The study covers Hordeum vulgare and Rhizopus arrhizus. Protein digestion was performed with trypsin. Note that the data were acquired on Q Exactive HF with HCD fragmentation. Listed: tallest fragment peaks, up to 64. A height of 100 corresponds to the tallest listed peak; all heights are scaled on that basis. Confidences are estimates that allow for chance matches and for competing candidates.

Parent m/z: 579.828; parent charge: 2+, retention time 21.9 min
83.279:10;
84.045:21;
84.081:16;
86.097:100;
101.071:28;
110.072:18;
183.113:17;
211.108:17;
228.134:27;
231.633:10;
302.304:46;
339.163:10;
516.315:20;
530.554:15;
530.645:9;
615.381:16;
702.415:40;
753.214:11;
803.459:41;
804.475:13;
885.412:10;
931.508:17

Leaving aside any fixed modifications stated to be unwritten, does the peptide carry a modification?
No reportable modification.

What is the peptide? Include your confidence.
{"LNQTSVLVER": 0.99}

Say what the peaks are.
  516.315 y4
  615.381 y5
  702.415 y6
  803.459 y7
  931.508 y8
  228.134 b2
  211.108 b2-NH3
  339.163 b3-NH3
  84.045 imm. E-H2O
  86.097 imm. L/I
  101.071 imm. Q

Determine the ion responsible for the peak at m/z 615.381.
Ion: y5. m/z: 615.381. Corresponds to the last 5 residues (VLVER), charge 1+.